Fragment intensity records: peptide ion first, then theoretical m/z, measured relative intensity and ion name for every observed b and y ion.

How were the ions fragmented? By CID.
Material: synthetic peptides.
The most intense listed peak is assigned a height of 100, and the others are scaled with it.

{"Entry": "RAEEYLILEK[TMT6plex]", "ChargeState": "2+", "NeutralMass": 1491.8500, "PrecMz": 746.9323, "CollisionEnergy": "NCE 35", "ions": [[376.2757, 29, "y(1)"], [486.2307, 7, "b(4)"], [504.3206, 2, "y(6)^2+"], [505.3183, 17, "y(2)"], [618.4024, 32, "y(3)"], [633.3632, 24, "y(8)^2+"], [668.8817, 22, "y(9)^2+"], [731.4865, 49, "y(4)"], [844.5705, 22, "y(5)"], [1007.6339, 22, "y(6)"], [1117.5887, 2, "b(9)"], [1136.6764, 15, "y(7)"], [1265.7190, 15, "y(8)"], [1336.7561, 100, "y(9)"]]}

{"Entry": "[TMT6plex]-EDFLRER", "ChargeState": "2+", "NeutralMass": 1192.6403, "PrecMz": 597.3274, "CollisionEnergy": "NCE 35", "ions": [[175.1190, 17, "y(1)"], [287.1770, 2, "y(4)^2+"], [304.1616, 5, "y(2)"], [359.2128, 24, "b(1)"], [360.7112, 6, "y(5)^2+"], [418.2247, 5, "y(6)^2+"], [445.7503, 12, "b(5)^2+"], [460.2627, 3, "y(3)"], [474.2397, 100, "b(2)"], [510.2716, 45, "b(6)^2+"], [573.3467, 8, "y(4)"], [621.3082, 40, "b(3)"], [720.4152, 65, "y(5)"], [734.3922, 7, "b(4)"], [835.4421, 20, "y(6)"], [890.4933, 11, "b(5)"], [1019.5359, 75, "b(6)"]]}

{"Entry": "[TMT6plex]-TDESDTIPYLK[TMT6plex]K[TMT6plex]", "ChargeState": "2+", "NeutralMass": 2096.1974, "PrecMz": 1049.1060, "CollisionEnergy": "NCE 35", "ions": [[331.2179, 1, "b(1)"], [376.2757, 4, "y(1)"], [446.2448, 12, "b(2)"], [575.2874, 7, "b(3)"], [610.4125, 1, "y(6)^2+"], [660.9364, 7, "y(7)^2+"], [662.3195, 4, "b(4)"], [733.5336, 12, "y(2)"], [761.9659, 2, "y(9)^2+"], [777.3464, 45, "b(5)"], [826.4872, 11, "y(10)^2+"], [846.6177, 8, "y(3)"], [861.4717, 13, "b(11)^2+"], [878.3940, 22, "b(6)"], [884.0007, 2, "y(11)^2+"], [991.4781, 31, "b(7)"], [1009.6810, 4, "y(4)"], [1088.5309, 2, "b(8)"], [1106.7338, 100, "y(5)"], [1219.8179, 8, "y(6)"], [1251.5942, 4, "b(9)"], [1320.8655, 32, "y(7)"], [1364.6783, 3, "b(10)"], [1435.8925, 3, "y(8)"], [1522.9246, 6, "y(9)"], [1651.9670, 7, "y(10)"], [1721.9362, 3, "b(11)"], [1766.9940, 2, "y(11)"]]}

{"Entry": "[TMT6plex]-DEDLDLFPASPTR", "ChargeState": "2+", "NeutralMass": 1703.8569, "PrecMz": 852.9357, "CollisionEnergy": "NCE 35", "ions": [[345.1971, 12, "b(1)"], [373.2194, 3, "y(3)"], [444.7505, 3, "y(8)^2+"], [460.2514, 3, "y(4)"], [474.2397, 14, "b(2)"], [531.2885, 4, "y(5)"], [558.8060, 1, "y(10)^2+"], [589.2667, 69, "b(3)"], [628.3413, 35, "y(6)"], [702.3508, 7, "b(4)"], [775.4097, 16, "y(7)"], [817.3777, 100, "b(5)"], [888.4938, 87, "y(8)"], [930.4617, 22, "b(6)"], [1003.5208, 9, "y(9)"], [1077.5302, 39, "b(7)"], [1116.6047, 45, "y(10)"], [1174.5829, 1, "b(8)"], [1231.6317, 12, "y(11)"], [1245.6200, 5, "b(9)"], [1332.6521, 6, "b(10)"], [1360.6743, 8, "y(12)"], [1530.7526, 4, "b(12)"]]}

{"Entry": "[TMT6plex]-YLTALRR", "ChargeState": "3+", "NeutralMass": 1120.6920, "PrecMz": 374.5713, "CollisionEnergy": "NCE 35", "ions": [[175.1190, 90, "y(1)"], [222.6557, 12, "y(3)^2+"], [258.1743, 21, "y(4)^2+"], [308.6981, 15, "y(5)^2+"], [331.2201, 23, "y(2)"], [393.2336, 71, "b(1)"], [444.3041, 21, "y(3)"], [474.2974, 100, "b(6)^2+"], [506.3176, 83, "b(2)"], [515.3412, 13, "y(4)"], [607.3653, 31, "b(3)"], [616.3889, 6, "y(5)"], [678.4024, 27, "b(4)"], [729.4730, 2, "y(6)"], [791.4865, 13, "b(5)"]]}

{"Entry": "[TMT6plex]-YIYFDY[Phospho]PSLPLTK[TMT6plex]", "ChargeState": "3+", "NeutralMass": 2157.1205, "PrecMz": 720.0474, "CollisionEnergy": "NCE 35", "ions": [[344.2338, 75, "y(4)^2+"], [376.2757, 30, "y(1)"], [393.2336, 1, "b(1)"], [400.7758, 6, "y(5)^2+"], [477.3234, 35, "y(2)"], [492.8182, 19, "y(7)^2+"], [506.3176, 4, "b(2)"], [590.4075, 11, "y(3)"], [614.3330, 4, "y(8)^2+"], [669.3809, 25, "b(3)"], [671.8465, 12, "y(9)^2+"], [687.4603, 100, "y(4)"], [800.5443, 3, "y(5)"], [816.4493, 9, "b(4)"], [826.9124, 1, "y(11)^2+"], [883.4544, 4, "y(12)^2+"], [887.5764, 2, "y(6)"], [931.4763, 8, "b(5)"], [984.6291, 2, "y(7)"], [1174.5060, 37, "b(6)"], [1342.6857, 1, "y(9)"], [1358.5907, 3, "b(8)"], [1471.6748, 32, "b(9)"]]}

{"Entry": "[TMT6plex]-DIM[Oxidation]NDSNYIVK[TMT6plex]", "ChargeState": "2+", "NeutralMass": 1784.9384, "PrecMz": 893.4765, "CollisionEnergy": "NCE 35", "ions": [[345.1971, 29, "b(1)"], [376.2757, 57, "y(1)"], [458.2812, 14, "b(2)"], [475.3441, 29, "y(2)"], [588.4282, 14, "y(3)"], [834.3865, 43, "b(5)"], [865.5345, 29, "y(5)"], [952.5665, 100, "y(6)"], [1181.6364, 14, "y(8)"], [1311.6089, 14, "b(9)"], [1410.6772, 14, "b(10)"]]}

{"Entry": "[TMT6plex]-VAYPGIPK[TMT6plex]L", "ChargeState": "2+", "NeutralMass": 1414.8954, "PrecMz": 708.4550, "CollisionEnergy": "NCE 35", "ions": [[329.2386, 22, "b(1)"], [400.2757, 43, "b(2)"], [427.2891, 1, "y(6)^2+"], [489.3598, 2, "y(2)"], [508.8207, 1, "y(7)^2+"], [563.3391, 74, "b(3)"], [586.4125, 83, "y(3)"], [642.9077, 18, "b(8)^2+"], [660.3918, 3, "b(4)"], [717.4133, 10, "b(5)"], [756.5181, 7, "y(5)"], [830.4974, 32, "b(6)"], [853.5709, 100, "y(6)"], [1016.6342, 18, "y(7)"], [1087.6713, 22, "y(8)"]]}

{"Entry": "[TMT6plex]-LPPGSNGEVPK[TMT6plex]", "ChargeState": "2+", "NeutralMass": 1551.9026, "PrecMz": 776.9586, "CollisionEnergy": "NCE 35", "ions": [[343.2543, 13, "b(1)"], [376.2757, 2, "y(1)"], [473.3285, 19, "y(2)"], [557.3087, 4, "y(9)^2+"], [572.3969, 4, "y(3)"], [605.8351, 100, "y(10)^2+"], [681.4133, 1, "b(5)"], [758.4610, 5, "y(5)"], [872.5039, 2, "y(6)"], [981.5203, 5, "b(8)"], [1016.5574, 2, "y(8)"], [1080.5887, 9, "b(9)"], [1113.6101, 3, "y(9)"], [1210.6630, 29, "y(10)"]]}

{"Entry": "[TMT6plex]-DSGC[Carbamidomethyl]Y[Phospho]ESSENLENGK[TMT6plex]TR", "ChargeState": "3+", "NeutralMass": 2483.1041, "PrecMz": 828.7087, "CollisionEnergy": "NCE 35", "ions": [[276.1666, 2, "y(2)"], [317.2159, 1, "y(3)^2+"], [345.1971, 35, "b(1)"], [402.7481, 33, "y(5)^2+"], [432.2292, 10, "b(2)"], [467.2694, 7, "y(6)^2+"], [489.2506, 7, "b(3)"], [523.8114, 11, "y(7)^2+"], [580.8329, 54, "y(8)^2+"], [633.4245, 2, "y(3)"], [645.3542, 10, "y(9)^2+"], [649.2813, 12, "b(4)"], [688.8702, 15, "y(10)^2+"], [690.4460, 6, "y(4)"], [732.3862, 31, "y(11)^2+"], [804.4889, 17, "y(5)"], [892.3110, 8, "b(5)"], [918.4224, 5, "y(13)^2+"], [933.5315, 14, "y(6)"], [998.4377, 5, "y(14)^2+"], [1021.3535, 37, "b(6)"], [1026.9484, 32, "y(15)^2+"], [1046.6156, 6, "y(7)"], [1070.4644, 100, "y(16)^2+"], [1104.9796, 9, "b(15)^2+"], [1108.3856, 9, "b(7)"], [1155.5035, 26, "b(16)^2+"], [1160.6584, 9, "y(8)"], [1195.4176, 1, "b(8)"], [1289.7010, 3, "y(9)"], [1324.4602, 11, "b(9)"], [1376.7332, 2, "y(10)"], [1438.5032, 5, "b(10)"], [1463.7651, 2, "y(11)"], [1551.5872, 2, "b(11)"], [1680.6298, 7, "b(12)"], [1794.6727, 1, "b(13)"]]}

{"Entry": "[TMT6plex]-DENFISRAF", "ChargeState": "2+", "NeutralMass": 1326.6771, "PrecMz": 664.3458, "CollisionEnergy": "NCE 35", "ions": [[237.1234, 2, "y(2)"], [345.1971, 32, "b(1)"], [393.2245, 3, "y(3)"], [474.2397, 20, "b(2)"], [480.2565, 12, "y(4)"], [492.2509, 1, "y(8)^2+"], [546.2878, 100, "b(7)^2+"], [581.8063, 37, "b(8)^2+"], [588.2827, 20, "b(3)"], [593.3406, 8, "y(5)"], [735.3511, 51, "b(4)"], [740.4090, 10, "y(6)"], [848.4351, 58, "b(5)"], [854.4519, 35, "y(7)"], [935.4672, 17, "b(6)"], [983.4945, 50, "y(8)"]]}

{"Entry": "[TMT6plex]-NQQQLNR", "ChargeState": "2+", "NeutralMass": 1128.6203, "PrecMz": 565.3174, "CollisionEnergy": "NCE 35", "ions": [[175.1190, 21, "y(1)"], [289.1619, 5, "y(2)"], [329.6852, 3, "y(5)^2+"], [344.2131, 39, "b(1)"], [402.2459, 9, "y(3)"], [472.2717, 54, "b(2)"], [530.3045, 25, "y(4)"], [600.3303, 46, "b(3)"], [658.3631, 23, "y(5)"], [728.3889, 100, "b(4)"], [786.4217, 26, "y(6)"], [841.4730, 67, "b(5)"], [955.5159, 92, "b(6)"]]}

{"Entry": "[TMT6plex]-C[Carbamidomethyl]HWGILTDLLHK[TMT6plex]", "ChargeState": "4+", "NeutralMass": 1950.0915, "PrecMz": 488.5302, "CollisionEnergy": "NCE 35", "ions": [[257.1710, 35, "y(2)^2+"], [264.1335, 4, "b(2)^2+"], [313.7130, 5, "y(3)^2+"], [356.8920, 3, "y(7)^3+"], [357.1732, 33, "b(3)^2+"], [370.2550, 28, "y(4)^2+"], [376.2757, 30, "y(1)"], [385.6839, 30, "b(4)^2+"], [390.2009, 4, "b(1)"], [394.5867, 1, "y(8)^3+"], [427.7685, 4, "y(5)^2+"], [442.2260, 27, "b(5)^2+"], [475.6203, 11, "y(10)^3+"], [478.2923, 16, "y(6)^2+"], [498.7680, 8, "b(6)^2+"], [513.3347, 33, "y(2)"], [521.3066, 1, "y(11)^3+"], [525.9483, 14, "b(11)^3+"], [527.2598, 61, "b(2)"], [534.8344, 30, "y(7)^2+"], [549.2918, 26, "b(7)^2+"], [591.3764, 27, "y(8)^2+"], [606.8053, 65, "b(8)^2+"], [619.8871, 100, "y(9)^2+"], [626.4187, 5, "y(3)"], [663.3473, 28, "b(9)^2+"], [713.3391, 14, "b(3)"], [719.8893, 9, "b(10)^2+"], [739.5027, 1, "y(4)"], [770.3605, 2, "b(4)"], [883.4446, 1, "b(5)"]]}

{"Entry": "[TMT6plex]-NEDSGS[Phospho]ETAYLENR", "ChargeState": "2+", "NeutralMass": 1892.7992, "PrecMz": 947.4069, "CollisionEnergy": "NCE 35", "ions": [[473.2557, 6, "b(2)"], [531.2885, 2, "y(4)"], [588.2827, 9, "b(3)"], [675.3147, 2, "b(4)"], [694.3519, 2, "y(5)"], [732.3362, 1, "b(5)"], [765.3890, 2, "y(6)"], [775.8040, 1, "y(13)^2+"], [866.4366, 4, "y(7)"], [899.3345, 100, "b(6)"], [995.4792, 3, "y(8)"], [1306.5311, 3, "y(11)"], [1421.5581, 1, "y(12)"]]}